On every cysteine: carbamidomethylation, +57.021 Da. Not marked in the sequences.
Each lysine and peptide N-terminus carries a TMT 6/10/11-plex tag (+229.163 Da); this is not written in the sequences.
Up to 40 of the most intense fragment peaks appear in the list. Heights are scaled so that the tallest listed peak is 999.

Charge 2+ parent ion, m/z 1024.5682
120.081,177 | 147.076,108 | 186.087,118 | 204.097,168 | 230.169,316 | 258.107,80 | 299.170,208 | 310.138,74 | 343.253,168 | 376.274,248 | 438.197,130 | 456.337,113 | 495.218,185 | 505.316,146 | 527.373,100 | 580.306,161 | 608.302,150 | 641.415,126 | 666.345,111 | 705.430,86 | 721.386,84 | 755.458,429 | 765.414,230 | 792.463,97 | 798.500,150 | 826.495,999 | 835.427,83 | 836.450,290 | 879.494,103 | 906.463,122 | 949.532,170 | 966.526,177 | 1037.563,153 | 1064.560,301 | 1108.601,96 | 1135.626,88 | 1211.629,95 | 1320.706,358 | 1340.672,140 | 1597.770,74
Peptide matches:
#1 LLANNAPPDQGLINALGQ, confident, 99%
Modifications: only the fixed ones | Calculated mass: 2047.1265 Da | Precursor error: -2.3 ppm | Matched intensity: 55% | Bond coverage: 10 of 17 | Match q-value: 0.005 | Protein's organism: Nematostella vectensis | Neutral mass: 2047.122 Da
Ions assigned: 147.076 -> y1, 186.087 -> y2-H2O, 204.097 -> y2, 230.169 -> intact tag, 299.170 -> y3-H2O, 310.138 -> int PPD, 343.253 -> b1, 438.197 -> int PPDQ, 456.337 -> b2, 495.218 -> int PPDQG, 527.373 -> b3, 608.302 -> int PPDQGL, 641.415 -> b4, 755.458 -> b5, 798.500 -> a6, 826.495 -> b6, 1135.626 -> b9, 1320.706 -> b11

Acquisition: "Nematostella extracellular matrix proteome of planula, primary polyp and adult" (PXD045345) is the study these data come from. Origin (species): Nematostella vectensis. Conditions of this sample: material: decellularized mesoglea (extracellular matrix). The proteins had been digested by trypsin. Spectrometer: Q Exactive.